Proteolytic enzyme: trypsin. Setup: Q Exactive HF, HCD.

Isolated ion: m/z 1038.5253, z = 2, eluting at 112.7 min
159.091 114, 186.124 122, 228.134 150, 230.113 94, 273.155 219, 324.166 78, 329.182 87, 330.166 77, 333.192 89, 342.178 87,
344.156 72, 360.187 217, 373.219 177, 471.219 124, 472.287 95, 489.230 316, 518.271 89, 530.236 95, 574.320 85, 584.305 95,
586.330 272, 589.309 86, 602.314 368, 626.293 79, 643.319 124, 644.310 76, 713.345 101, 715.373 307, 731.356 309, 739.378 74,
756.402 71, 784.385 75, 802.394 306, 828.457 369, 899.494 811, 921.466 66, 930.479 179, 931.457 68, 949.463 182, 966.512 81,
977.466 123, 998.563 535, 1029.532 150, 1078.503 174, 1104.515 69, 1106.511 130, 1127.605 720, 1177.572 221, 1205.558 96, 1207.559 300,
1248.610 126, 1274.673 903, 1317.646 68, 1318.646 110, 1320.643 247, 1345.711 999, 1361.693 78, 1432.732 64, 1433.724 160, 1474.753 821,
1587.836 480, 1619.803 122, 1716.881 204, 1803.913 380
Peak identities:
186.124,int. GK
273.155,b_3
330.166,int. SEL
342.178,b_4-H2O
360.187,b_4
373.219,y_3
471.219,b_5-H2O
472.287,y_4
489.230,b_5
574.320,a_6
584.305,b_6-H2O
586.330,y_5
602.314,b_6
713.345,b_7-H2O
715.373,y_6
731.356,b_7
784.385,b_8-H2O
802.394,b_8
828.457,y_7
899.494,y_8
921.466,b_17-H2O++
930.479,b_17++
931.457,b_9-H2O
949.463,b_9
966.512,y_17++
998.563,y_9
1029.532,precursor-H2O++
1078.503,b_10
1127.605,y_10
1177.572,b_11
1248.610,b_12
1274.673,y_11
1345.711,y_12
1361.693,b_13
1474.753,y_13
1587.836,y_14
1716.881,y_15
1803.913,y_16
Leading candidate: SGKSELEAFEVALENVRPT (prob. 90%)
Modifications: none; Monoisotopic mass: 2075.0535 Da; Cleavages seen: 16 of 18; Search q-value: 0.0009; Measured neutral mass: 2075.036 Da; Cleavage: one end was not made by the enzyme; Stretches of unproven order: S1-G2, P18-T19